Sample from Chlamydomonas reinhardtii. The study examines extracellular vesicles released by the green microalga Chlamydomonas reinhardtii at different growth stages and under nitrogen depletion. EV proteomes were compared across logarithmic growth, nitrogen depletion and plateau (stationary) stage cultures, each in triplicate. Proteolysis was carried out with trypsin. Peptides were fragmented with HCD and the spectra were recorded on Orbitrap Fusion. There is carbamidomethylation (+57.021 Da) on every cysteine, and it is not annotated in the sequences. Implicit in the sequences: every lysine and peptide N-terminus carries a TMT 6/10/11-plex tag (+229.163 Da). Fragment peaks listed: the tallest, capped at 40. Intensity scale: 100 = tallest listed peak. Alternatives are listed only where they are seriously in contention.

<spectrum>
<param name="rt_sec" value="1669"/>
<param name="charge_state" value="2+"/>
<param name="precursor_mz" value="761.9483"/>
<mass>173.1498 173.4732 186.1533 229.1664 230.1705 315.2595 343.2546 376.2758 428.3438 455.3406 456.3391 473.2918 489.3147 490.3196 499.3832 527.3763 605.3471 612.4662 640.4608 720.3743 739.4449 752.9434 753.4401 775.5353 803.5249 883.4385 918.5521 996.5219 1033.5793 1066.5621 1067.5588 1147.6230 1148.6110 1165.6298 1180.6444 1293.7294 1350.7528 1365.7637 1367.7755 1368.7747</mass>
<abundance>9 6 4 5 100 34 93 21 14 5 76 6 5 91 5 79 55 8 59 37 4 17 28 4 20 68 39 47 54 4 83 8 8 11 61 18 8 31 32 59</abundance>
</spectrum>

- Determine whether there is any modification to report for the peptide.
  None.

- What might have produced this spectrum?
  #1 LIALYDDNK, 99%

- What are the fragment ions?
  376.2758,y1
490.3196,y2
605.3471,y3
720.3743,y4
883.4385,y5
996.5219,y6
1067.5588,y7
1180.6444,y8
343.2546,b1
456.3391,b2
527.3763,b3
640.4608,b4
803.5249,b5
918.5521,b6
1033.5793,b7
1147.6230,b8
473.2918,y2-NH3
315.2595,a1
428.3438,a2
499.3832,a3
612.4662,a4
775.5353,a5
752.9434,precursor-H2O++
753.4401,precursor-NH3++
230.1705,whole tag

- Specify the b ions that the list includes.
  b1, b2, b3, b4, b5, b6, b7 and b8.

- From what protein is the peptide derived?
  transketolase (CHLRE_02g080200v5, A8IAN1), residues 231 to 239.

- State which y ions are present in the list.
  y1, y2, y3, y4, y5, y6, y7 and y8.